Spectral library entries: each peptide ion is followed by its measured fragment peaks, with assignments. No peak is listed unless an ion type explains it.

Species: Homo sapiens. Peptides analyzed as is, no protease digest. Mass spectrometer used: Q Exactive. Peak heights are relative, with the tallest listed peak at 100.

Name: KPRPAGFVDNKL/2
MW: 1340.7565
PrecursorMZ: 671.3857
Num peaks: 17
226.119 2 internal PAG
260.198 2 y2
374.240 4 y3
382.257 1 b3
489.268 1 y4
533.279 2 b10-NH3^2
662.386 3 precursor-H2O^2
754.441 3 b7
825.511 3 a8
853.503 6 b8
968.531 22 b9
1054.580 1 a10
1065.551 4 b10-NH3
1082.571 16 b10
1193.642 17 b11-NH3
1210.668 23 b11
1341.765 100 precursor
Conf.: very high